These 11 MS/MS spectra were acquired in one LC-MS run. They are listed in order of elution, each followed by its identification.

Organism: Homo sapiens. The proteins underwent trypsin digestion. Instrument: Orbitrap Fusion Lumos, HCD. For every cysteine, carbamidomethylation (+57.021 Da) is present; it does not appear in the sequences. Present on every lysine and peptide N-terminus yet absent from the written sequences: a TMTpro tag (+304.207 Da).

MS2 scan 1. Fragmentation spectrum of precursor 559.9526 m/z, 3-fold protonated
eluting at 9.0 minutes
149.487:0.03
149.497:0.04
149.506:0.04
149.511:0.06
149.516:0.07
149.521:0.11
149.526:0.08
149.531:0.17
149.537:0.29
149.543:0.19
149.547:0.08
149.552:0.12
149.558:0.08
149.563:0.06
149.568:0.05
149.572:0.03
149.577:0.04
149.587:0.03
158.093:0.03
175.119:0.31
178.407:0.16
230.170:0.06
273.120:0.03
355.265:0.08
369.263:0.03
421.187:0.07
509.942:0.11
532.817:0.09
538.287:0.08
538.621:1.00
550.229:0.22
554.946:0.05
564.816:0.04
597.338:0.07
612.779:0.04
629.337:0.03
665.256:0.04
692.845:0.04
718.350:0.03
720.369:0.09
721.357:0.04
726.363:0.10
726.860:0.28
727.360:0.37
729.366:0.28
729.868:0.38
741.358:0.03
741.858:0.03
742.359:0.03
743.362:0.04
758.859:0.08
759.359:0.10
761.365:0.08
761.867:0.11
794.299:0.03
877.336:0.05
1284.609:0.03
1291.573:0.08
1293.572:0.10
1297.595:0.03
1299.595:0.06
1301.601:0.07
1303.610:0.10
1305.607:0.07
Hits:
* KM(ox)EDEMDR, 90%
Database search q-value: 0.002
Neutral mass: 1676.836 Da
Assigned peaks:
538.62 precursor-CH4SO+++
175.12 y1
550.23 y4
421.19 y3
877.34 y7-CH4SO
665.26 y5
743.36 b7-H2O++
564.82 b4++
158.09 y1-NH3
794.30 y6
273.12 y2-NH3
629.34 b5++
369.26 b1++

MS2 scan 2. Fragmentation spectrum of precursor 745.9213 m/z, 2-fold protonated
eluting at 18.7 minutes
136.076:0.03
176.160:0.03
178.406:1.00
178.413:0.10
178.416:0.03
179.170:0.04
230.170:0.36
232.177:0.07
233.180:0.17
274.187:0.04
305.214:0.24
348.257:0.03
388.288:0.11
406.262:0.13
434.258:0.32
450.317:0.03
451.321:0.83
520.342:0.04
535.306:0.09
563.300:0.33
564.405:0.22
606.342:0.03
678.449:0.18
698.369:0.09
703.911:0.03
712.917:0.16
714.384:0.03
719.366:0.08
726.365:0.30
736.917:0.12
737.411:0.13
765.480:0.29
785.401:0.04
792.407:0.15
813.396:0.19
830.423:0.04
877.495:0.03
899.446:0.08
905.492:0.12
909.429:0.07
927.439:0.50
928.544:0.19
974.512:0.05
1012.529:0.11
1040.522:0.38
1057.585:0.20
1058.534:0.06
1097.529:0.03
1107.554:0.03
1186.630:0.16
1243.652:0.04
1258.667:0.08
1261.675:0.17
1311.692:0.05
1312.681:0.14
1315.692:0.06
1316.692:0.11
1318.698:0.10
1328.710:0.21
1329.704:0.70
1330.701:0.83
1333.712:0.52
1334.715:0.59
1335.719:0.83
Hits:
* EEYSNLK, 99%
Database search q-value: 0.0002
Neutral mass: 1489.828 Da
Assigned peaks:
451.32 y1
927.44 b5
1040.52 b6
563.30 b2
434.26 b1
726.37 b3
765.48 y4
305.21 cleaved tag
564.41 y2
1057.59 y6
928.54 y5
813.40 b4
678.45 y3
737.41 precursor-NH3++
406.26 a1
736.92 precursor-H2O++
1012.53 a6
698.37 a3
535.31 a2
899.45 a5
909.43 b5-H2O
785.40 a4
136.08 imm(Y)

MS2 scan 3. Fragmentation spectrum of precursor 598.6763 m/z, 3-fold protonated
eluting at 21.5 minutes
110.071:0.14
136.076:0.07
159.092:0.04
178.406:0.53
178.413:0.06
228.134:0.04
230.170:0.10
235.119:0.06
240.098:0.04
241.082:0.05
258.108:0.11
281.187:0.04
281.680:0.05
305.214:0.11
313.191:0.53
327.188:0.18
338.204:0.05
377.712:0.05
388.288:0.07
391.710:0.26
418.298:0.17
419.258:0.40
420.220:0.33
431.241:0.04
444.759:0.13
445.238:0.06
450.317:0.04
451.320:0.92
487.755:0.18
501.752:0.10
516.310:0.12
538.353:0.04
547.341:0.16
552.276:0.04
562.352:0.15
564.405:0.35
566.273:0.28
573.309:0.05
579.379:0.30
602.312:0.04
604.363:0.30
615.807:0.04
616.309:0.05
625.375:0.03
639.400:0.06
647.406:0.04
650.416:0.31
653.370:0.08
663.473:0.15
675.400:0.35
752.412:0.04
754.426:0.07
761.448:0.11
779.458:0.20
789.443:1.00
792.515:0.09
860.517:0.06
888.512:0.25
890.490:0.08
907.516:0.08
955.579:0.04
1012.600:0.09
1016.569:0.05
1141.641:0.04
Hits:
* NPHEGYEVLK, 99%
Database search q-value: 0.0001
Neutral mass: 1793.007 Da
Assigned peaks:
451.32 y1
419.26 b1
564.41 y2
420.22 b5++
566.27 b7++
391.71 b4++
327.19 b3++
663.47 y3
110.07 imm(H)
516.31 b2
305.21 cleaved tag
501.75 b6++
792.52 y4
1012.60 y6
653.37 b3
136.08 imm(Y)
616.31 b8++ M+1
1141.64 y7
955.58 y5
615.81 b8++
625.38 a3

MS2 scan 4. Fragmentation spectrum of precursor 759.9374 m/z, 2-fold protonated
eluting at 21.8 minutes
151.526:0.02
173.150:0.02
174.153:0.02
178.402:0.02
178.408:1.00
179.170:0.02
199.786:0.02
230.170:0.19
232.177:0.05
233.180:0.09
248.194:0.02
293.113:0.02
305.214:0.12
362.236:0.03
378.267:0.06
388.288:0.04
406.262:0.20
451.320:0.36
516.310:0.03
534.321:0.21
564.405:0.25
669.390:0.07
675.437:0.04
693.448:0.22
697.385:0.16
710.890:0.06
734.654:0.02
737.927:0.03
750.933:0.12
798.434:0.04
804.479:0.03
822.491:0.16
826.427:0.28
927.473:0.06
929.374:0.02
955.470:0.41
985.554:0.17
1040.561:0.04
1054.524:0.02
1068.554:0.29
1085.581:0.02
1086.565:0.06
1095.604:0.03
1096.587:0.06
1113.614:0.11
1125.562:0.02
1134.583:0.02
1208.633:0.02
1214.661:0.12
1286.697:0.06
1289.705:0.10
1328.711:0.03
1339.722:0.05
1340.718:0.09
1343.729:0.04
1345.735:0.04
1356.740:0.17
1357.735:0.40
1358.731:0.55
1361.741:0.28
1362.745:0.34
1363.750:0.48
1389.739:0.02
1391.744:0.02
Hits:
* TQYEELK, 99%
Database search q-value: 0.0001
Neutral mass: 1517.860 Da
Assigned peaks:
955.47 b5
451.32 y1
1068.55 b6
826.43 b4
564.41 y2
693.45 y3
534.32 b2
406.26 b1
985.55 y5
822.49 y4
697.39 b3
750.93 precursor-H2O++
305.21 cleaved tag
1113.61 y6
669.39 a3
1096.59 y6-NH3
927.47 a5
378.27 a1
798.43 a4
1040.56 a6
675.44 y3-H2O
1095.60 y6-H2O
804.48 y4-H2O
516.31 b2-H2O
293.11 YE internal

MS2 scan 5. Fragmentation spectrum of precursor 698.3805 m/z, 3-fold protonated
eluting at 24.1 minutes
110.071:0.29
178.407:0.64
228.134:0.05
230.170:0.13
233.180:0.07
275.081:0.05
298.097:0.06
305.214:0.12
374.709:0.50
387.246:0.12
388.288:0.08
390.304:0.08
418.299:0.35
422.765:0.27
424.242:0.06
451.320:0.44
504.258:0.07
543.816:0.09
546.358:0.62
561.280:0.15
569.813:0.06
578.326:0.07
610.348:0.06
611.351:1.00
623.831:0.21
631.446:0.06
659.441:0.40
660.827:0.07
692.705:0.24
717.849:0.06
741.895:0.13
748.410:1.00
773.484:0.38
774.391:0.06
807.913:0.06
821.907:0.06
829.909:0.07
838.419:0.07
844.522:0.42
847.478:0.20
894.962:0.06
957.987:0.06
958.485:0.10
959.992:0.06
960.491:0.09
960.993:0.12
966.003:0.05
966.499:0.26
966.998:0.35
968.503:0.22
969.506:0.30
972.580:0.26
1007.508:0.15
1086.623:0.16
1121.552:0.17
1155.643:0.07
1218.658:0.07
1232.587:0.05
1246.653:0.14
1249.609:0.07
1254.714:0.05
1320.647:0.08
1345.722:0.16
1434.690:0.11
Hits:
* LQINAQNCVHCK, 99%
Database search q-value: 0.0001
Neutral mass: 2092.120 Da
Assigned peaks:
611.35 y2
748.41 y3
546.36 b2
374.71 y3++
451.32 y1
844.52 b5
659.44 b3
773.48 b4
418.30 b1
110.07 imm(H)
972.58 b6
692.71 precursor-NH3+++
847.48 y4
1121.55 y6
1086.62 b7
1345.72 b9
1007.51 y5
561.28 y6++
1246.65 b8
741.90 b10++
305.21 cleaved tag
1434.69 y9
390.30 a1
1320.65 y8
829.91 y11-NH3++
1249.61 y7
504.26 y5++
660.83 y8++
838.42 y11++
1218.66 a8
717.85 y9++
298.10 HC internal
631.45 a3
424.24 y4++
821.91 b11++
774.39 y10++
228.13 IN internal
275.08 NC internal
1232.59 y7-NH3

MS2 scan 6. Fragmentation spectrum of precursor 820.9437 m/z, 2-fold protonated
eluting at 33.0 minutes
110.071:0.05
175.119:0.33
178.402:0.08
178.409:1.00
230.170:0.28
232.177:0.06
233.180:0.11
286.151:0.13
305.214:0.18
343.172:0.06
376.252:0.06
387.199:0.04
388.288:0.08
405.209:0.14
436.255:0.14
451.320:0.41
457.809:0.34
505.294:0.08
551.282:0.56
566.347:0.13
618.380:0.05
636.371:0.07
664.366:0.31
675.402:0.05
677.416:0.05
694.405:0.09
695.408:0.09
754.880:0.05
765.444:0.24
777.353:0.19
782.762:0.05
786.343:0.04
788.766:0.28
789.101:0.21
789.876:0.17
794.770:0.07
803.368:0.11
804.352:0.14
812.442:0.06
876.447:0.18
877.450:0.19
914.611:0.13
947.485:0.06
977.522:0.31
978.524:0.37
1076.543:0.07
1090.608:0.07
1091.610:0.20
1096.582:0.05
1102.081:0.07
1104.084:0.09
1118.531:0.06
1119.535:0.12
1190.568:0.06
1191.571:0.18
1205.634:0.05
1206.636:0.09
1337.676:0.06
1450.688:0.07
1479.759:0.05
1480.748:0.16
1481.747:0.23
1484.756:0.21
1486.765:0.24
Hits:
* MDLPDAQDK, 99%
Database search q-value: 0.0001
Neutral mass: 1639.873 Da
Assigned peaks:
551.28 b2
451.32 y1
978.52 y6 M+1
977.52 y6
664.37 b3
765.44 y4
877.45 b5 M+1
876.45 b5
305.21 cleaved tag
436.26 b1
566.35 y2
694.41 y3
1090.61 y7
636.37 a3
1190.57 b8
947.49 b6
1205.63 y8

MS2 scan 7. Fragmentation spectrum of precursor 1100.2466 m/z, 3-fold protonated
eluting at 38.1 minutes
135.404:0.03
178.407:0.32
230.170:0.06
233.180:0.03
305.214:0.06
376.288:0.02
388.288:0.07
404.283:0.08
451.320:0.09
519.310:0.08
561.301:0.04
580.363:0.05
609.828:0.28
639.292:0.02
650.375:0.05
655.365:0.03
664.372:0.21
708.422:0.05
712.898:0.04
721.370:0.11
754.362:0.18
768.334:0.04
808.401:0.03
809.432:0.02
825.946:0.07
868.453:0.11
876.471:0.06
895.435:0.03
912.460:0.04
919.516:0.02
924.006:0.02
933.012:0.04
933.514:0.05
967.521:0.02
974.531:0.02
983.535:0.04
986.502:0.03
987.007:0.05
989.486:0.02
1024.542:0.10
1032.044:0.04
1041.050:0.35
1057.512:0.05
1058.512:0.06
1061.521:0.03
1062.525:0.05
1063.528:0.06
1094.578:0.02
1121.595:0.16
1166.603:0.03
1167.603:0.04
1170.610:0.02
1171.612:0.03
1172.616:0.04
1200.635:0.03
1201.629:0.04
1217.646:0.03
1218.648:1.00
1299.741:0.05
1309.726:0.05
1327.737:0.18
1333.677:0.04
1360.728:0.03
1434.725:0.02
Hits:
* VDSDSSKPPETLTDPPGVCQEK, 99%
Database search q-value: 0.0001
Neutral mass: 3297.718 Da
Assigned peaks:
1218.65 y8
1041.05 b14++
609.83 y8++
664.37 b7++
1327.74 b7
1121.60 y7
868.45 y4
721.37 b4
1024.54 y6
451.32 y1
519.31 b2
404.28 b1
825.95 b10++
876.47 b11++
305.21 cleaved tag
933.51 b12++ M+1
987.01 y15++ M+1
580.36 y2
1309.73 b7-H2O
1299.74 a7
708.42 y3
1032.04 b14-H2O++
561.30 y7++
933.01 b12++
712.90 b8++
1333.68 y9
1201.63 y8-NH3
983.54 b13++
1166.60 b17++
986.50 y15++
895.44 b6
1200.64 y8-H2O
655.37 b7-H2O++
808.40 b5
639.29 PPGVCQ internal
924.01 b12-H2O++
1434.73 y10
967.52 y5
376.29 a1
1094.58 precursor-NH3+++
974.53 b13-H2O++

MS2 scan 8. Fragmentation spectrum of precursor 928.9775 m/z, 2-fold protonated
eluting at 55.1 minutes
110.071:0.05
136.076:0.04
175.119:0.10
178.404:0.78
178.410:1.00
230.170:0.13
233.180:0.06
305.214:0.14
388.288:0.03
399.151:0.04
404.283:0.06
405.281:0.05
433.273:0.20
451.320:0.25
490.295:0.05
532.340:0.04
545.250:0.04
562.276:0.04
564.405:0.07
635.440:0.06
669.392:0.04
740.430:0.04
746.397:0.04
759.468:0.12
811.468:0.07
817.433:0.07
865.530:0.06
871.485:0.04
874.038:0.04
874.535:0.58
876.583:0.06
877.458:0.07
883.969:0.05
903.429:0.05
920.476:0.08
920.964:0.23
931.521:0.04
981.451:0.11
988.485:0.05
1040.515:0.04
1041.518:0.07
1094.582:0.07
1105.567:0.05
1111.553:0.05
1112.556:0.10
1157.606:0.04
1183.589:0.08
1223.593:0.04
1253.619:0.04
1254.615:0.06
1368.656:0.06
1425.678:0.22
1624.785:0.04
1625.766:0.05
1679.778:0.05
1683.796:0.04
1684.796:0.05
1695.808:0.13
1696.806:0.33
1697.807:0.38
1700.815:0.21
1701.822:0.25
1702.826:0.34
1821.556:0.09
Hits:
* QGNCYLAALNCLR, 90%
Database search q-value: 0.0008
Neutral mass: 1855.940 Da
Assigned peaks:
433.27 b1
305.21 cleaved tag
175.12 y1
817.43 y7
1254.62 y10 M+1
1111.55 b7
490.30 b2
405.28 a1
136.08 imm(Y)
1040.52 b6
1253.62 y10
746.40 y6
545.25 y4-NH3
562.28 y4

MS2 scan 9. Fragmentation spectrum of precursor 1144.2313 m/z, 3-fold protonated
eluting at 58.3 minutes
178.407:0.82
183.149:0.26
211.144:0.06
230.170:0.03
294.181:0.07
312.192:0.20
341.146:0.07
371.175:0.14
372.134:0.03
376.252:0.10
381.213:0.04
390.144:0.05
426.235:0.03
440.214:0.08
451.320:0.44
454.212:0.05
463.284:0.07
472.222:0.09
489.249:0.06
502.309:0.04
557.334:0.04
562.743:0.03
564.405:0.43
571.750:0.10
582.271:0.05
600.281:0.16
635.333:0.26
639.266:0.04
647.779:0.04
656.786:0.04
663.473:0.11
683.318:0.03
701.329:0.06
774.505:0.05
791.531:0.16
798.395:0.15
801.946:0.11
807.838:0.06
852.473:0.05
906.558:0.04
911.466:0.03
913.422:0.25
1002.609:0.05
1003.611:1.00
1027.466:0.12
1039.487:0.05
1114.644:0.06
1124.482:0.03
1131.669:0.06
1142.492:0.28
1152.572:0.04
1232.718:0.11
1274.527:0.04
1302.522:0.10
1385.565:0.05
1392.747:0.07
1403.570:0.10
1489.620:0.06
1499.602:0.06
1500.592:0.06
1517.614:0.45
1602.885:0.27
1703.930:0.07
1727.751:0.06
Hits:
* ASGDYDNDCTNPITPLCTQPDQVIK, 99%
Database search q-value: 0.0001
Neutral mass: 3429.672 Da
Assigned peaks:
1003.61 y6
1517.61 b11
451.32 y1
564.41 y2
1142.49 b8
1602.89 y11
635.33 b4
183.15 PI-CO internal
913.42 b6
312.19 PIT internal
600.28 PLCTQ internal
791.53 y4
798.40 b5
371.18 PLC internal
1027.47 b7
801.95 y11++
663.47 y3
1232.72 y8
376.25 b1
1302.52 b9
1403.57 b10
472.22 TPLC internal
440.21 PDQV internal
294.18 PIT-H2O internal
341.15 QPD internal
1392.75 y9
463.28 b2
1703.93 y12
1114.64 y7-NH3
1500.59 b11-NH3
1499.60 b11-H2O
1727.75 b13
1489.62 a11
1131.67 y7
211.14 PI internal
390.14 CTQ internal
774.51 y4-NH3
852.47 y12++
1385.57 b10-H2O
502.31 y6++
557.33 y7-H2O++
906.56 y5
1274.53 a9
372.13 CTQ-H2O internal
426.24 TNPI internal
1124.48 b8-H2O

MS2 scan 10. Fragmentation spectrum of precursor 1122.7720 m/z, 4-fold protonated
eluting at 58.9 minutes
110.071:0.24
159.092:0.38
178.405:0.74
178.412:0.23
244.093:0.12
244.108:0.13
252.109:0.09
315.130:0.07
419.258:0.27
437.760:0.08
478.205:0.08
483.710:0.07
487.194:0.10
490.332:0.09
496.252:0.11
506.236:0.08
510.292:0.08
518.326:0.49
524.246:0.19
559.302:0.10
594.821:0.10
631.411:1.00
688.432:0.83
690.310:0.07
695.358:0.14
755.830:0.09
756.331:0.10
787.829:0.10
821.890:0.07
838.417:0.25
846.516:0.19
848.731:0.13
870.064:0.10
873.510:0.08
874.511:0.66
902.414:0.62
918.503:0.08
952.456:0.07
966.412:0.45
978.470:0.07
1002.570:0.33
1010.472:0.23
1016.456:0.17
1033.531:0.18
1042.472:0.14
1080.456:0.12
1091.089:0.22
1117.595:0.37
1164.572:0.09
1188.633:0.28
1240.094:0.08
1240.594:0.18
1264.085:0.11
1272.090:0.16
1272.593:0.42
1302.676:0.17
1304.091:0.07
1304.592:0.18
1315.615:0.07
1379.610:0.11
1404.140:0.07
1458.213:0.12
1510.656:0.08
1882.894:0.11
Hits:
* NVLGWQDANSTEFDPTTSHPVVVDMPEHNPGQM(ox)GGTM(ox)R, 90%
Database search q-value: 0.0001
Neutral mass: 4487.059 Da
Assigned peaks:
631.41 b3
688.43 b4
874.51 b5
902.41 y9-CH4SO
518.33 b2
966.41 y9
1272.59 y24-CH4SO++ M+1
159.09 imm(W)
1117.60 b7
1002.57 b6
1188.63 b8
419.26 b1
110.07 imm(H)
1010.47 y19-CH4SO++
846.52 a5
524.25 PTTSH internal
1304.59 y24++ M+1
1016.46 y10-CH4SO
1302.68 b9
1272.09 y24-CH4SO++
1042.47 y19++
244.11 GW internal
1080.46 y10
244.09 QD internal
1379.61 y13-CH4SO
487.19 GWQD internal
756.33 y14-CH4SO++ M+1
787.83 y14++
755.83 y14-CH4SO++
252.11 HN internal
490.33 a2
510.29 PVVVD internal
478.21 PEHN internal
1510.66 y14-CH4SO
483.71 y9++
315.13 QDA internal
1304.09 y24++

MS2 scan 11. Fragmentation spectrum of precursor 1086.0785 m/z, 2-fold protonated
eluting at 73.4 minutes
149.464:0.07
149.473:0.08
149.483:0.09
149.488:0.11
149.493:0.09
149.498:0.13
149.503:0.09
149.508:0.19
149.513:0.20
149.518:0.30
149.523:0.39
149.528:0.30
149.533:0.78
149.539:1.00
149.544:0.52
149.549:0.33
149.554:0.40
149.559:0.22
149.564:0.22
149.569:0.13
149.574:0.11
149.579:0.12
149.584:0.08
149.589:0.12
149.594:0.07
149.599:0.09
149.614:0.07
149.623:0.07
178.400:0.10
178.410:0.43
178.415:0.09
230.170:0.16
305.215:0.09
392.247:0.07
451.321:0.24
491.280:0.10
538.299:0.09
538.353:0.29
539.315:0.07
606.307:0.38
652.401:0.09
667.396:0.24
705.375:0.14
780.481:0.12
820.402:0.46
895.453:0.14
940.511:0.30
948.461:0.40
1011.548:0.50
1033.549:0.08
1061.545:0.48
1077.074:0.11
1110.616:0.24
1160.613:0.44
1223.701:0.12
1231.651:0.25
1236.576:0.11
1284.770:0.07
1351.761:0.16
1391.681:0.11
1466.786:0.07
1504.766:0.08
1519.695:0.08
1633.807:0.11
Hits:
* GEDVDQLVACIESK, 99%
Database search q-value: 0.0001
Neutral mass: 2170.142 Da
Assigned peaks:
1011.55 y6
1061.55 b7
820.40 b5
1160.61 b8
948.46 b6
606.31 b3
940.51 y5
538.35 y2
1231.65 b9
1110.62 y7
667.40 y3
451.32 y1
1351.76 y9
705.38 b4
1223.70 y8
780.48 y4
1391.68 b10
1633.81 b12
1077.07 precursor-H2O++
491.28 b2
305.22 cleaved tag
1033.55 a7
1504.77 b11
1466.79 y10